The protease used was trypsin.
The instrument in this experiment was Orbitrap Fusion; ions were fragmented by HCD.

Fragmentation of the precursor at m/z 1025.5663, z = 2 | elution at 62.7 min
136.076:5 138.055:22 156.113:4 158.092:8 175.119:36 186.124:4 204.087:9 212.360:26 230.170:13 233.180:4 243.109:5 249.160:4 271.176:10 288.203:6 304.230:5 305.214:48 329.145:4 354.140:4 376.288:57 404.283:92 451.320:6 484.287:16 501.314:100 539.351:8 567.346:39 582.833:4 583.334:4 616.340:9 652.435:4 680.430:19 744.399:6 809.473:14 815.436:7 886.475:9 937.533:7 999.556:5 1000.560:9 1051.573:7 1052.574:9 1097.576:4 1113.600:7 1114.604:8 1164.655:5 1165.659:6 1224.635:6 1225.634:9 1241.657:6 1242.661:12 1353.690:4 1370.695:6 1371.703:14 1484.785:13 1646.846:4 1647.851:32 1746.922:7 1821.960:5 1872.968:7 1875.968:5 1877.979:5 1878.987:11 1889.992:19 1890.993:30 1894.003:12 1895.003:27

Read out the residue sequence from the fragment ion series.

From precursor m/z 1025.5663 and charge 2+, the neutral mass comes to 2049.118 Da.

y ions: C-terminus first, starting mass water plus a proton (19.018):
y1 175.119: +156.101 = R
y2 288.203: +113.084 = L/I
y4 501.314: +213.111 = a gap (could be G + R, or N + V, in either order)
y5 616.340: +115.026 = D
y6 744.399: +128.059 = Q
y7 815.436: +71.037 = A
y8 886.475: +71.039 = A
y9 999.556: +113.081 = L/I
y10 1113.600: +114.044 = N
y11 1241.657: +128.057 = Q
y12 1370.695: +129.038 = E
y14 1646.846: +276.151 = a gap (could be L/I + Y, in either order)
Subtracting the last y ion from MH+: 403.28 = V with the terminal +304.21

Reading the b ions from the N-terminus, with a proton (1.007) as the start:
b1 404.283: +403.276 = V with the terminal +304.21
b2 567.346: +163.063 = Y
b3 680.430: +113.084 = L/I
b4 809.473: +129.043 = E
b5 937.533: +128.060 = Q
b6 1051.573: +114.040 = N
b7 1164.655: +113.082 = L/I

That gives (tmtpro)-VYLEQNLAAQD<213.111>LR; these steps do not settle the rest. Mass does not tell L from I, so L stands for either.

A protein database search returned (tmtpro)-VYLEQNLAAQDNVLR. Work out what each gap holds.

213.111: NV, 213.111 by calculation
Total: 2049.118 Da calculated, 2049.118 Da from the precursor.

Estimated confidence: high, 99%
Assigned peaks:
Y immonium 136.076
y1-NH3 158.092
y1 175.119
int(QN) 243.109
y2-NH3 271.176
y2 288.203
tag ion 305.214
int(DNV) 329.145
a1 376.288
b1 404.283
y4-NH3 484.287
y4 501.314
a2 539.351
b2 567.346
y5 616.340
a3 652.435
b3 680.430
y6 744.399
b4 809.473
y7 815.436
y8 886.475
b5 937.533
y9 999.556
b6 1051.573
b6 isotope 1052.574
y10 1113.600
y10 isotope 1114.604
b7 1164.655
b7 isotope 1165.659
y11-NH3 1224.635
y11-NH3 isotope 1225.634
y11 1241.657
y12 1370.695
y14 1646.846